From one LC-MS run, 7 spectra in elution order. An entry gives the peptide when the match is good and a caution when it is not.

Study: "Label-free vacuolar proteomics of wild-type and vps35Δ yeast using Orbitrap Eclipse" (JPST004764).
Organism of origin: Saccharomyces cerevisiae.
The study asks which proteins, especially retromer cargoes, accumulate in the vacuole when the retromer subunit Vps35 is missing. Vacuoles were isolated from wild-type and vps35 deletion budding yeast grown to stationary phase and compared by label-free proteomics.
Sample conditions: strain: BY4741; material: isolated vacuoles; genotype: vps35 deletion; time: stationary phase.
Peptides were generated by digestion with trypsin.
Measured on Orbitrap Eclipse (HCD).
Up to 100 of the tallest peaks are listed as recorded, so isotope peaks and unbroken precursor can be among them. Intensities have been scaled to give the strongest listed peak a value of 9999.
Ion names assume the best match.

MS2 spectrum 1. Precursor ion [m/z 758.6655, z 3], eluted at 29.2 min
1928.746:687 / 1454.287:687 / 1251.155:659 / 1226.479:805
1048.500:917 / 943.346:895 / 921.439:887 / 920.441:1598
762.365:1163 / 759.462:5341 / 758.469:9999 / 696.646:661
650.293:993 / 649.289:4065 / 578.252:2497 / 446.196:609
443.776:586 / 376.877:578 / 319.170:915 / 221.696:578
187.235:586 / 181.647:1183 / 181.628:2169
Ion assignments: 319.170 -> y3, 578.252 -> y6, 649.289 -> y7, 762.365 -> y8, 920.441 -> y10, 1048.500 -> y12, 943.346 -> b9, 1226.479 -> b11, 650.293 -> y7 isotope, 921.439 -> y10 isotope
Proposed peptide: NM[Oxidation]DEVHGGSPWGAGTIAGSDGSR
Confidence: 90%
Runners-up: nothing close
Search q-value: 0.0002
Protein: Protoplast secreted protein 2 (PST2, Q12335)

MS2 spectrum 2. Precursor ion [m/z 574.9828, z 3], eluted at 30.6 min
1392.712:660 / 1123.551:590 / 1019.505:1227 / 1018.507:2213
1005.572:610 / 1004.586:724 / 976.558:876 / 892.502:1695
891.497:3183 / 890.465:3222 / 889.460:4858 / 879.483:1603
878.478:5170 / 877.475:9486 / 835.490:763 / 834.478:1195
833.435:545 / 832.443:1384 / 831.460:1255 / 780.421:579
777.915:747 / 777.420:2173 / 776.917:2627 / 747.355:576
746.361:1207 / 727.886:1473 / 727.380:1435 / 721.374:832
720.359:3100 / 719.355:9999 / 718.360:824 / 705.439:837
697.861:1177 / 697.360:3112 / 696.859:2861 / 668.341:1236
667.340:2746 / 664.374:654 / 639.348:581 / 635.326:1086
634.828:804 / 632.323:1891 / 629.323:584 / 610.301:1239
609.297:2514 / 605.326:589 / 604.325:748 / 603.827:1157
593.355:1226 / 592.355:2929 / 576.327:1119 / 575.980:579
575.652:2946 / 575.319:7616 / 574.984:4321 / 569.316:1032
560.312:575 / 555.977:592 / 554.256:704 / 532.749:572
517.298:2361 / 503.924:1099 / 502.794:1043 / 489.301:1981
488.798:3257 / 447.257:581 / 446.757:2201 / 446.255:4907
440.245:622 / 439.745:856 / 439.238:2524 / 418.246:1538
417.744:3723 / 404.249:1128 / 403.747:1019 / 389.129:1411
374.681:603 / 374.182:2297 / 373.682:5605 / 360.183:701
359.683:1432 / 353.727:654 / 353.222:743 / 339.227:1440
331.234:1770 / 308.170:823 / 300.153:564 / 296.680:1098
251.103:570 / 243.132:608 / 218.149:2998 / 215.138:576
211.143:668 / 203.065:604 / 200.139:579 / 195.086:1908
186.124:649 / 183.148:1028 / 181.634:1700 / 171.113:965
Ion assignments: 218.149 -> y2, 331.234 -> y3, 446.255 -> y4, 517.298 -> y5, 632.323 -> y6, 719.355 -> y7, 832.443 -> y8, 889.460 -> y9, 1018.507 -> y10, 634.828 -> y12 2+, 727.380 -> y13 2+, 776.917 -> y14 2+, 555.977 -> y15 3+, 171.113 -> b2, 592.355 -> b5, 296.680 -> b5 2+, 705.439 -> b6, 353.222 -> b6 2+, 834.478 -> b7, 417.744 -> b7 2+, 891.497 -> b8, 1004.586 -> b9, 502.794 -> b9 2+, 603.827 -> b11 2+, 639.348 -> b12 2+, 1392.712 -> b13, 696.859 -> b13 2+, 200.139 -> y2-H2O, 574.984 -> parent 3+, 203.065 -> internal-SD, 215.138 -> internal-LE-CO, 243.132 -> internal-LE, 300.153 -> internal-LEG, 389.129 -> internal-SDAD, 353.727 -> b6 2+ isotope, 418.246 -> b7 2+ isotope, 447.257 -> y4 isotope, 575.319 -> parent 3+ isotope, 575.652 -> parent 3+ 2nd isotope, 593.355 -> b5 isotope, 604.325 -> b11 2+ isotope, 635.326 -> y12 2+ isotope, 697.360 -> b13 2+ isotope, 697.861 -> b13 2+ 2nd isotope, 720.359 -> y7 isotope, 727.886 -> y13 2+ isotope, 777.420 -> y14 2+ isotope, 777.915 -> y14 2+ 2nd isotope, 890.465 -> y9 isotope, 892.502 -> b8 isotope, 1019.505 -> y10 isotope
Proposed peptide: GLVK[Carbamidomethyl]HLEGISDADIAK
Confidence: 90%
Runners-up: nothing close
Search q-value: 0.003
Protein: Phosphoglycerate mutase 1 (GPM1, P00950)

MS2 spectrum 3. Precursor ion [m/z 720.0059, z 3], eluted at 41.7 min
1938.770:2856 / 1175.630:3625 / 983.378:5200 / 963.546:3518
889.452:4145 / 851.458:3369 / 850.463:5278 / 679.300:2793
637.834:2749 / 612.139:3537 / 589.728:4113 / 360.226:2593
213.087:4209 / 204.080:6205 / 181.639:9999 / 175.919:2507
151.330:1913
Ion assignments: 360.226 -> y3, 850.463 -> y7, 963.546 -> y8, 1175.630 -> y10, 983.378 -> b9, 204.080 -> a2, 213.087 -> internal-PD, 851.458 -> y7 isotope
Proposed peptide: C[Carbamidomethyl]ASPMHGQNPDIYDIVNVK
Confidence: 60%
Runners-up: nothing close

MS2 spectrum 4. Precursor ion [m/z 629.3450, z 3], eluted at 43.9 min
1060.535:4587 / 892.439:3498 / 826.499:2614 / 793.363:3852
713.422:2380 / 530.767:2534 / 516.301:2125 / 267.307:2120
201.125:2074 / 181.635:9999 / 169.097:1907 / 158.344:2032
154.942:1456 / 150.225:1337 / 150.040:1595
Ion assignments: 793.363 -> y7, 892.439 -> y8, 1060.535 -> y10, 530.767 -> y10 2+, 201.125 -> b3 2+, 713.422 -> b6, 826.499 -> b7, 169.097 -> internal-PA
Proposed peptide: LTK[Carboxymethyl]AIQIPAVSSDESLR
Confidence: 35%
Runners-up: nothing close

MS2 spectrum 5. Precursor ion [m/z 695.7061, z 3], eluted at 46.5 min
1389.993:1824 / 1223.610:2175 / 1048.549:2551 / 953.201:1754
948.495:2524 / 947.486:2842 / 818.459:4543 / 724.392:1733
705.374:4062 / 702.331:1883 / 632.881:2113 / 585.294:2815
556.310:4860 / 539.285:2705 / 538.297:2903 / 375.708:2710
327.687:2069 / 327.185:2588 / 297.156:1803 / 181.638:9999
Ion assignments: 705.374 -> y6, 818.459 -> y7, 947.486 -> y8, 1048.549 -> y9, 556.310 -> b5, 327.185 -> b6 2+, 375.708 -> b7 2+, 297.156 -> b2-H2O, 538.297 -> b5-H2O, 539.285 -> b5-NH3, 327.687 -> b6 2+ isotope, 948.495 -> y8 isotope
Proposed peptide: QK[Carboxymethyl]AGLPPLSSTEITQEISK
Confidence: 35%
Runners-up: nothing close

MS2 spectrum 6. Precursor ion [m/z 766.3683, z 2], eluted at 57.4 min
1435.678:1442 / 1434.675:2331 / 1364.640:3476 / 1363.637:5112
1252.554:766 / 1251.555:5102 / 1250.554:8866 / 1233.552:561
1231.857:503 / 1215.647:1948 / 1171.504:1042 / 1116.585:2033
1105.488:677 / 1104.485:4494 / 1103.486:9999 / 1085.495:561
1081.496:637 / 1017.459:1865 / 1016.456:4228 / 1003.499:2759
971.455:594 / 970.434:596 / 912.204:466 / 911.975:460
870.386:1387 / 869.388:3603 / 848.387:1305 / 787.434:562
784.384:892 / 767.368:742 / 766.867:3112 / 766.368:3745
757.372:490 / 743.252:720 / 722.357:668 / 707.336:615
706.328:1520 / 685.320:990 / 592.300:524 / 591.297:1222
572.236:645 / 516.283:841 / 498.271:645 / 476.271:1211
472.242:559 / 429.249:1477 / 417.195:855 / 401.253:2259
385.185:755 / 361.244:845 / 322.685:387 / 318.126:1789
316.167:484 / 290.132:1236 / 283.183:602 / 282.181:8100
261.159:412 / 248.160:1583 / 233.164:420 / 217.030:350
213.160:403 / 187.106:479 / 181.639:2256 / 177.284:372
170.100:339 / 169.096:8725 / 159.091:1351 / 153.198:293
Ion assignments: 248.160 -> y2, 361.244 -> y3, 476.271 -> y4, 591.297 -> y5, 706.328 -> y6, 869.388 -> y7, 1016.456 -> y8, 1103.486 -> y9, 1250.554 -> y10, 1363.637 -> y11, 1434.675 -> y12, 169.096 -> b2, 282.181 -> b3, 429.249 -> b4, 516.283 -> b5, 498.271 -> b5-H2O, 401.253 -> a4, 766.368 -> parent 2+, 233.164 -> internal-LF-CO, 261.159 -> internal-LF, 170.100 -> b2 isotope, 283.183 -> b3 isotope, 592.300 -> y5 isotope, 707.336 -> y6 isotope, 766.867 -> parent 2+ isotope, 767.368 -> parent 2+ 2nd isotope, 870.386 -> y7 isotope, 1017.459 -> y8 isotope, 1104.485 -> y9 isotope, 1105.488 -> y9 2nd isotope, 1251.555 -> y10 isotope, 1252.554 -> y10 2nd isotope, 1364.640 -> y11 isotope, 1435.678 -> y12 isotope
Proposed peptide: PALFSFYDDDITK
Confidence: 99%
Runners-up: nothing close
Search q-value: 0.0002
Protein: Protein NSG1 (NSG1, P38837)

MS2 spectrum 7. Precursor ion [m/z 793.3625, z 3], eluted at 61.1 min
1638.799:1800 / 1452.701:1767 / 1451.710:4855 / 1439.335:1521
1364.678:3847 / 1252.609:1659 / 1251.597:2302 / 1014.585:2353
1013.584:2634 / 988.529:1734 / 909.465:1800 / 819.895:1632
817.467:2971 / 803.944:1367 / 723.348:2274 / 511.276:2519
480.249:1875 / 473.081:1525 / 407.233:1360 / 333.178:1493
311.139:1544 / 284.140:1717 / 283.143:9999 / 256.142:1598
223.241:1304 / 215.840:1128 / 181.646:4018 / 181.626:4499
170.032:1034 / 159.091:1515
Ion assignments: 333.178 -> y3, 480.249 -> y4, 723.348 -> y6, 511.276 -> y8 2+, 1251.597 -> y10, 1364.678 -> y11, 1451.710 -> y12, 311.139 -> b2, 283.143 -> a2, 159.091 -> imm. W, 1252.609 -> y10 isotope, 1452.701 -> y12 isotope
Proposed peptide: YFDNSNWSLDDIK[Carbamidomethyl]GWFADK
Confidence: 40%
Runners-up: nothing close